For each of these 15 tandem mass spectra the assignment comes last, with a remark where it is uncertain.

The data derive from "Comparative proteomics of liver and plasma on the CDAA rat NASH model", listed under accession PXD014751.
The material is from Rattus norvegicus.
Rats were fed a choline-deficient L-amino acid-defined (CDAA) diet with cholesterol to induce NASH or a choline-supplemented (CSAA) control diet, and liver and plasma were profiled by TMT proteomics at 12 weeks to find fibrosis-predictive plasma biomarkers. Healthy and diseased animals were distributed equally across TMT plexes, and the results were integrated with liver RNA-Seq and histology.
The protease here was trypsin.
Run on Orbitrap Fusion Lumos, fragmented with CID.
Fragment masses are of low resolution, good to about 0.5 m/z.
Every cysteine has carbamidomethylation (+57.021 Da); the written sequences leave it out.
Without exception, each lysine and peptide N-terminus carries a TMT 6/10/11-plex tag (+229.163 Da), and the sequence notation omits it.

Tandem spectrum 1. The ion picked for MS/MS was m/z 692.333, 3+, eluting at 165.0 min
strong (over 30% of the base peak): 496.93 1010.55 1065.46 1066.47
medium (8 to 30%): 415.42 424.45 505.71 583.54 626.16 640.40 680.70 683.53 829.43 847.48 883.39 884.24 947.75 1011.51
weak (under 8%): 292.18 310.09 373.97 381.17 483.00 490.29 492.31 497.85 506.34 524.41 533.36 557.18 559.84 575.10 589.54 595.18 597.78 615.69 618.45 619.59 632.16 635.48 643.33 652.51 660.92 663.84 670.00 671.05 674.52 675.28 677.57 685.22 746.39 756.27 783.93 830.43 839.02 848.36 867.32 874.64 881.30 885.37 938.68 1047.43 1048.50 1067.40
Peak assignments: 292.18 -> y2-H2O | 310.09 -> y2 | 381.17 -> y3 | 424.45 -> b5 2+ | 490.29 -> b2 | 505.71 -> b6 2+ | 618.45 -> b3 | 619.59 -> b3 M+1 | 626.16 -> b9 2+ | 746.39 -> b4 | 829.43 -> b5-H2O | 847.48 -> b5 | 848.36 -> b5 M+1 | 881.30 -> y8 | 883.39 -> b14 2+ | 947.75 -> b15 2+ | 1010.55 -> b6 | 1011.51 -> b6 M+1 | 1065.46 -> y10 | 1066.47 -> y10 M+1
Top candidate: FIQQTYPSGGEEQAQY
ID confidence: near certain, 99%
Not ruled out: -
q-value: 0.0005
Organism: Rattus norvegicus
Precursor neutral mass: 2073.977 Da

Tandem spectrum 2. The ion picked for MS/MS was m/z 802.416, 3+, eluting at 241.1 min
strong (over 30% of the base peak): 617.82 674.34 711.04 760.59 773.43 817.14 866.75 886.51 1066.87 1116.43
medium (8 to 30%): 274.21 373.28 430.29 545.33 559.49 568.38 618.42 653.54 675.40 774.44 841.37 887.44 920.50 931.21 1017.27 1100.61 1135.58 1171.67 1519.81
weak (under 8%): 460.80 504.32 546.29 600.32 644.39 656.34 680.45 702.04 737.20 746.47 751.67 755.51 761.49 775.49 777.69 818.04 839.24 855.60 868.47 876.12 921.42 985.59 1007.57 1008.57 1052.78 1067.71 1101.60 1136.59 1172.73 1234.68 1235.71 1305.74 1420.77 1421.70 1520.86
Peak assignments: 274.21 -> y2 | 373.28 -> y3 | 430.29 -> y4 | 545.33 -> y5 | 546.29 -> y5 M+1 | 568.38 -> b8 2+ | 617.82 -> b9 2+ | 644.39 -> b10-H2O 2+ | 653.54 -> b10 2+ | 656.34 -> y6-H2O | 674.34 -> y6 | 675.40 -> y6 M+1 | 702.04 -> b11-H2O 2+ | 711.04 -> b11 2+ | 760.59 -> b12 2+ | 773.43 -> y7 or b5 | 817.14 -> y15 2+ or b13 2+ | 866.75 -> b14 2+ | 868.47 -> y8-H2O | 886.51 -> y8 | 887.44 -> y8 M+1 | 920.50 -> b6 | 921.42 -> b6 M+1 | 931.21 -> b15 2+ | 985.59 -> y9 | 1007.57 -> b7 | 1008.57 -> b7 M+1 | 1017.27 -> b17 2+ | 1066.87 -> b18 2+ | 1100.61 -> y10 | 1101.60 -> y10 M+1 | 1116.43 -> b19 2+ | 1135.58 -> b8 | 1136.59 -> b8 M+1 | 1171.67 -> y11 | 1172.73 -> y11 M+1 | 1234.68 -> b9 | 1235.71 -> b9 M+1 | 1305.74 -> b10 | 1420.77 -> b11 | 1421.70 -> b11 M+1 | 1519.81 -> b12 | 1520.86 -> b12 M+1
Top candidate: VVN(deam)DDFSQVADVLVEDGVVR
ID confidence: very likely, 90%
Not ruled out: -
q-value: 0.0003
Organism: Rattus norvegicus
Precursor neutral mass: 2404.226 Da

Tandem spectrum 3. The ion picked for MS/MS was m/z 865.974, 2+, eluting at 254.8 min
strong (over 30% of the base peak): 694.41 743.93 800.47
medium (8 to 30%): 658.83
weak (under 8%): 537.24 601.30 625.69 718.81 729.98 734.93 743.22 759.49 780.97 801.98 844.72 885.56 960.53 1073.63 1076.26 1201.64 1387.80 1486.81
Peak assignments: 658.83 -> b9 2+ | 960.53 -> b6 | 1073.63 -> b7 | 1201.64 -> b8 | 1387.80 -> b10 | 1486.81 -> b11
Top candidate: MLLEDELQDAVLL
ID confidence: very likely, 90%
Not ruled out: -
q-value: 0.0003
Organism: Rattus norvegicus
Precursor neutral mass: 1729.933 Da

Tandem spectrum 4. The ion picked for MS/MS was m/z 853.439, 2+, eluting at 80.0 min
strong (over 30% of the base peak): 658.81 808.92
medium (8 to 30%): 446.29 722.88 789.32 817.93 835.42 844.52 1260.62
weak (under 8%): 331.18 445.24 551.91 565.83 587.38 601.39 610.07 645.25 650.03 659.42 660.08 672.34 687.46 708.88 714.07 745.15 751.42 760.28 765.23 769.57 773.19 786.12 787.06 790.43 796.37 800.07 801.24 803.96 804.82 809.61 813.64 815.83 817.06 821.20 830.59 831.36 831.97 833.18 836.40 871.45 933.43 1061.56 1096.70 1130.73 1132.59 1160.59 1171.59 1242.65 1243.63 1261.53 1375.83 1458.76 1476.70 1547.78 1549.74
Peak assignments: 446.29 -> b2 | 565.83 -> b6 2+ | 601.39 -> b7 2+ | 645.25 -> b4 | 658.81 -> b8 2+ | 687.46 -> b9 2+ | 722.88 -> b10 2+ | 751.42 -> b11 2+ | 773.19 -> b5 | 808.92 -> b12 2+ | 844.52 -> precursor-H2O 2+ | 933.43 -> y8 | 1130.73 -> b6 | 1132.59 -> y10 | 1243.63 -> y11-NH3 | 1260.62 -> y11 | 1261.53 -> y11 M+1 | 1375.83 -> y12
Top candidate: TDQAQKADGAGDA
ID confidence: near certain, 99%
Not ruled out: -
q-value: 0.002
Precursor neutral mass: 1704.863 Da

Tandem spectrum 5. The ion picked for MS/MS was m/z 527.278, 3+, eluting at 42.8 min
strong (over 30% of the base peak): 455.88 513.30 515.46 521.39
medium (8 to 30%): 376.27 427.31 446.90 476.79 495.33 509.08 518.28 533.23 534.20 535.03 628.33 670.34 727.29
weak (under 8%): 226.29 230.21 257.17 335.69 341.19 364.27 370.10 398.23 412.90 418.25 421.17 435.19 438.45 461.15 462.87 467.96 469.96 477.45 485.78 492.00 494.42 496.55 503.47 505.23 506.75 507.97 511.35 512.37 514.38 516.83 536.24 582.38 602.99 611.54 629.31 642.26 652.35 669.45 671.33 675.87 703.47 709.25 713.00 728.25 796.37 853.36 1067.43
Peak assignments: 257.17 -> y2 2+ | 335.69 -> b4 2+ | 364.27 -> b5 2+ | 376.27 -> y1 | 412.90 -> b6 2+ | 418.25 -> b2 | 427.31 -> y5 2+ | 446.90 -> y6-H2O 2+ | 455.88 -> y6 2+ | 476.79 -> b7 2+ | 495.33 -> y2-H2O | 513.30 -> y2 | 514.38 -> y2 M+1 | 521.39 -> precursor-H2O 3+ | 533.23 -> b3 | 602.99 -> b9 2+ | 628.33 -> y3 | 629.31 -> y3 M+1 | 670.34 -> b4 | 671.33 -> b4 M+1 | 727.29 -> b5 | 728.25 -> b5 M+1 | 1067.43 -> b8
Top candidate: STDHGPQN(deam)HK
ID confidence: near certain, 99%
Not ruled out: -
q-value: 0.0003
Organism: Rattus norvegicus
Precursor neutral mass: 1578.812 Da

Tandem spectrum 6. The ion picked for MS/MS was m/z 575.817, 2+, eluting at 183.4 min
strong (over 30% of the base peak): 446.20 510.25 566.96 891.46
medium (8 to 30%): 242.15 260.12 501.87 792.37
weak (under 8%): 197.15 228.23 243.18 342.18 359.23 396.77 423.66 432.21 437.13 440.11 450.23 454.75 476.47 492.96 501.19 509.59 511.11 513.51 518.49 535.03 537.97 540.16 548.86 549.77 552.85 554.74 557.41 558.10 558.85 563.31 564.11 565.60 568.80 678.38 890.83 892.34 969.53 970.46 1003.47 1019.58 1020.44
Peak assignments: 242.15 -> y2-H2O | 260.12 -> y2 | 359.23 -> y3 | 432.21 -> b2-H2O | 563.31 -> b3 | 564.11 -> b3 M+1 | 566.96 -> precursor-H2O 2+ | 678.38 -> b4 | 792.37 -> b5 | 891.46 -> b6 | 892.34 -> b6 M+1 | 1019.58 -> b7 | 1020.44 -> b7 M+1
Top candidate: GYLDNVQL
ID confidence: near certain, 99%
Not ruled out: -
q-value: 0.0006
Organism: Rattus norvegicus
Precursor neutral mass: 1149.619 Da

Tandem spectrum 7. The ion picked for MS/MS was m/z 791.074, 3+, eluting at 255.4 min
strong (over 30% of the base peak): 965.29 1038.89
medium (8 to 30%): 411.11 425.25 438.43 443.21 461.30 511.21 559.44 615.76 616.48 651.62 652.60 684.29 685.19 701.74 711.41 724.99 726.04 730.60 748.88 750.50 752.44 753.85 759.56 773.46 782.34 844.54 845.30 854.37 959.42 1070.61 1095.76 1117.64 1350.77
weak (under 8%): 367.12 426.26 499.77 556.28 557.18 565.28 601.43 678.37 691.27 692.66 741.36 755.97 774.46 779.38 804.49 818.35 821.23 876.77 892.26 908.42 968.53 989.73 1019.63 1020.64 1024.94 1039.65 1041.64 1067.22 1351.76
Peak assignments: 425.25 -> y4-H2O | 438.43 -> b7 2+ | 443.21 -> y4 | 556.28 -> y5 | 615.76 -> b10 2+ | 651.62 -> b11 2+ | 684.29 -> y6 | 685.19 -> y6 M+1 | 691.27 -> b5 | 701.74 -> b12 2+ | 750.50 -> b13-H2O 2+ | 759.56 -> b13 2+ | 804.49 -> b6 | 844.54 -> b15 2+ | 854.37 -> y8 | 908.42 -> b16 2+ | 965.29 -> b17 2+ | 1038.89 -> b18 2+ | 1067.22 -> b19 2+ | 1070.61 -> y10 | 1095.76 -> b20 2+ | 1117.64 -> b9
Top candidate: AFAGDIANQLATDAVQIFGGY
ID confidence: very likely, 90%
Not ruled out: -
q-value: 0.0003
Organism: Rattus norvegicus
Precursor neutral mass: 2370.200 Da

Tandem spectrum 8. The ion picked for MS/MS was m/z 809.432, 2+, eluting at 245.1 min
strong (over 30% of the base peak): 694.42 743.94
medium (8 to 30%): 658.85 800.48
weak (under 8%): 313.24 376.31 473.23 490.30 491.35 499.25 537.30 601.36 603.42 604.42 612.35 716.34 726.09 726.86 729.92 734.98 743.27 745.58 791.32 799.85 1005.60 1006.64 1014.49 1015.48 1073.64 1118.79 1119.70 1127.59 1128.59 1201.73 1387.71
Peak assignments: 658.85 -> y6 or b9 2+ | 800.48 -> precursor-H2O 2+ | 1014.49 -> y9-NH3 | 1127.59 -> y10-NH3 | 1201.73 -> b8
Top candidate: MLLEDELQDAVL
ID confidence: very likely, 90%
Not ruled out: -
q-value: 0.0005
Organism: Rattus norvegicus
Precursor neutral mass: 1616.849 Da

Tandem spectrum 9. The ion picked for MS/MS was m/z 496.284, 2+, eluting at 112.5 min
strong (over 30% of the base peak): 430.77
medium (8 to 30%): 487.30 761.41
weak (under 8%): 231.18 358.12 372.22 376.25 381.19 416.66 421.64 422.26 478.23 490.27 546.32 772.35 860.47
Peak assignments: 231.18 -> y2 | 487.30 -> precursor-H2O 2+ | 546.32 -> b4 | 761.41 -> b6 | 860.47 -> b7
Top candidate: GSTASQVL
ID confidence: very likely, 90%
Not ruled out: -
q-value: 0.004
Organism: Rattus norvegicus
Precursor neutral mass: 990.553 Da

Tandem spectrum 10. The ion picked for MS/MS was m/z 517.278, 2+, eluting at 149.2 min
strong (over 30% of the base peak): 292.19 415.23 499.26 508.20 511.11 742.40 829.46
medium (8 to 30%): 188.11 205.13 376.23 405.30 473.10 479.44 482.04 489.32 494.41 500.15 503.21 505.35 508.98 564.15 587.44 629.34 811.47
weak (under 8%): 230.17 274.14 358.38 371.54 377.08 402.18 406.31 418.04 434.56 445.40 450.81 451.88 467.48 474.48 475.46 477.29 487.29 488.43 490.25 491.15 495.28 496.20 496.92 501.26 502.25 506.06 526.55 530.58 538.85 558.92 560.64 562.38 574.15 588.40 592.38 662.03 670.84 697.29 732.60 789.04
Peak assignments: 188.11 -> y1-NH3 | 205.13 -> y1 | 274.14 -> y2-H2O | 292.19 -> y2 | 405.30 -> y3 | 508.20 -> precursor-H2O 2+ | 629.34 -> b4 | 742.40 -> b5 | 811.47 -> b6-H2O | 829.46 -> b6
Top candidate: AAEQISW
ID confidence: very likely, 95%
Not ruled out: -
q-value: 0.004
Organism: Rattus norvegicus
Precursor neutral mass: 1032.541 Da

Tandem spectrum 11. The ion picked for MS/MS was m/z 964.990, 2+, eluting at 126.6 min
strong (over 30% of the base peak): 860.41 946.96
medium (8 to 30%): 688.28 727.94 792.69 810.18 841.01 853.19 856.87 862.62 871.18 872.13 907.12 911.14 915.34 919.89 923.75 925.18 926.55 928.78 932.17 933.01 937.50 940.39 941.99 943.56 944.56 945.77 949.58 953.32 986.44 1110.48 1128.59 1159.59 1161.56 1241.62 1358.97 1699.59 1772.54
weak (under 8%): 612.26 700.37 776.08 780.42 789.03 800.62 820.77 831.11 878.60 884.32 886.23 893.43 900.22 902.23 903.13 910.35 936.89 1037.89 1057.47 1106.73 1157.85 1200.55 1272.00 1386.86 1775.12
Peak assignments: 688.28 -> y6 | 943.56 -> y9 | 986.44 -> b7 | 1057.47 -> b8 | 1110.48 -> b9-H2O | 1128.59 -> b9 | 1200.55 -> y11 | 1241.62 -> b10
Top candidate: EAEGLEQAALPAEESR
ID confidence: likely, 75%
Not ruled out: -
Precursor neutral mass: 1927.965 Da

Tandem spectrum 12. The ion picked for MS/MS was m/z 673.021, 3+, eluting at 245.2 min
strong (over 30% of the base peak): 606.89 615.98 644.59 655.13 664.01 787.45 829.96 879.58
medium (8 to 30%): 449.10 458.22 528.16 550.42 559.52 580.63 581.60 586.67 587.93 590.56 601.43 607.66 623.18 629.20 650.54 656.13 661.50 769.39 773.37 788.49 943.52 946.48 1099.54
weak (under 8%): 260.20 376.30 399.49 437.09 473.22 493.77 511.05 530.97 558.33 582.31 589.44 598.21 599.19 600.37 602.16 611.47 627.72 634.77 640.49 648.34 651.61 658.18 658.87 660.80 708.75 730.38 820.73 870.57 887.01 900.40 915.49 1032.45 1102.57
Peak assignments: 260.20 -> y2 | 458.22 -> b6 2+ | 550.42 -> b8-H2O 2+ | 559.52 -> b8 2+ | 582.31 -> b3-H2O | 601.43 -> y5 | 606.89 -> b9-H2O 2+ | 615.98 -> b9 2+ | 644.59 -> b10 2+ | 730.38 -> y6 | 769.39 -> y7-H2O | 773.37 -> b12 2+ | 787.45 -> y7 | 788.49 -> y7 M+1 | 829.96 -> b13 2+ | 879.58 -> b14 2+ | 900.40 -> y8 | 915.49 -> b6 | 943.52 -> b15 2+ | 1099.54 -> b8-H2O | 1102.57 -> y10
Top candidate: QLEESVDSLGEELVQL
ID confidence: very likely, 85%
Not ruled out: -
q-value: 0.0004
Organism: Rattus norvegicus
Precursor neutral mass: 2016.041 Da

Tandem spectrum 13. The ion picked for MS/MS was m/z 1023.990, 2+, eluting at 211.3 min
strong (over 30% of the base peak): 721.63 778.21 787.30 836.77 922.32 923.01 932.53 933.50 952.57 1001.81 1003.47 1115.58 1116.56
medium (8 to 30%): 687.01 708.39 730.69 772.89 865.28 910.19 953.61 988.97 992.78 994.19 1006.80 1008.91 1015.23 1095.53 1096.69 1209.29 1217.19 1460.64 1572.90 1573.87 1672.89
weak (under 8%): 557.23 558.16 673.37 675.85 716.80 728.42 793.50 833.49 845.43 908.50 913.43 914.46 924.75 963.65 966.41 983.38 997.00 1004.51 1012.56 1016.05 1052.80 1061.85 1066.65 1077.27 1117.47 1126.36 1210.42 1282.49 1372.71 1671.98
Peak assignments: 687.01 -> b9 2+ | 708.39 -> b4 | 730.69 -> b10 2+ | 787.30 -> b11 2+ | 836.77 -> b12 2+ | 865.28 -> b13 2+ | 922.32 -> b14 2+ | 924.75 -> a6 | 932.53 -> y8 | 952.57 -> b6 | 953.61 -> b6 M+1 | 1015.23 -> precursor-H2O 2+ | 1095.53 -> y9 | 1115.58 -> b7 | 1116.56 -> b7 M+1 | 1372.71 -> b9 | 1572.90 -> b11 | 1671.98 -> b12
Top candidate: LHLDEDYPCSLVGNW
ID confidence: near certain, 99%
Not ruled out: -
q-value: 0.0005
Organism: Rattus norvegicus
Precursor neutral mass: 2045.965 Da

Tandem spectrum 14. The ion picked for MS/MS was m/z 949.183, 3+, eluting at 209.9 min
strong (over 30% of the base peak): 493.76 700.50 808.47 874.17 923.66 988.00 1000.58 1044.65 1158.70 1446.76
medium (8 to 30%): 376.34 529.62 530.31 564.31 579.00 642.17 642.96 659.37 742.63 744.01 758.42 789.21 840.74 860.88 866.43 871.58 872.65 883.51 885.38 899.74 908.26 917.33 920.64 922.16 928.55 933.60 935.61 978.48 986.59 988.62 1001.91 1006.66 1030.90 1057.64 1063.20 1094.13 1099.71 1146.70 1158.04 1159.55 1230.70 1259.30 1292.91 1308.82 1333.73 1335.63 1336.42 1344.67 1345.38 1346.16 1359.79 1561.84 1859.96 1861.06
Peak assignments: 493.76 -> b5 2+ | 529.62 -> b6 2+ | 530.31 -> y4 | 579.00 -> b7 2+ | 642.96 -> b8 2+ | 659.37 -> y5 | 700.50 -> b9 2+ | 744.01 -> b10 2+ | 758.42 -> y6 | 808.47 -> b11 2+ | 871.58 -> y7 or b4 | 874.17 -> b12 2+ | 923.66 -> b13 2+ | 986.59 -> b5 | 988.00 -> y17 2+ or b14 2+ | 1000.58 -> y8 | 1044.65 -> b15 2+ | 1057.64 -> b6 | 1094.13 -> b16 2+ | 1099.71 -> y9 | 1158.70 -> b17 2+ | 1230.70 -> y10 | 1259.30 -> y20 2+ | 1336.42 -> b20 2+ | 1359.79 -> y11 | 1446.76 -> y12 | 1561.84 -> y13 | 1859.96 -> y16 | 1861.06 -> y16 M+1
Top candidate: VNKADAVQDSEMVELVELEIR
ID confidence: near certain, 99%
Not ruled out: -
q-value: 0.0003
Precursor neutral mass: 2844.527 Da

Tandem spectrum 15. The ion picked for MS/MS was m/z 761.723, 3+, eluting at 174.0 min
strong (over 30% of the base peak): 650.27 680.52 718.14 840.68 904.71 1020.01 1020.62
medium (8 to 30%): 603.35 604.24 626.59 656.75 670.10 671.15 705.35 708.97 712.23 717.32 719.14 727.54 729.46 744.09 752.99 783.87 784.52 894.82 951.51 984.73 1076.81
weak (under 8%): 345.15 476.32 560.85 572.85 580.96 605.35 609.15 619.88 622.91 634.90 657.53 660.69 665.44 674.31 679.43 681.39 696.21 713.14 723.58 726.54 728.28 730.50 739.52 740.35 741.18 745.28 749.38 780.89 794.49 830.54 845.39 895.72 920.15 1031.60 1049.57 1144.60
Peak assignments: 476.32 -> y4 | 603.35 -> b14 3+ | 656.75 -> b15 3+ | 680.52 -> b16 3+ | 717.32 -> y6 | 718.14 -> b17 3+ | 727.54 -> b11 2+ | 783.87 -> b12 2+ | 830.54 -> y7 | 840.68 -> b13 2+ | 904.71 -> b14 2+ | 984.73 -> b15 2+ | 1020.01 -> b16 2+ | 1076.81 -> b17 2+
Top candidate: HDDRLNEESGALLQCALL
ID confidence: near certain, 99%
Not ruled out: -
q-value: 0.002
Organism: Rattus norvegicus
Precursor neutral mass: 2282.147 Da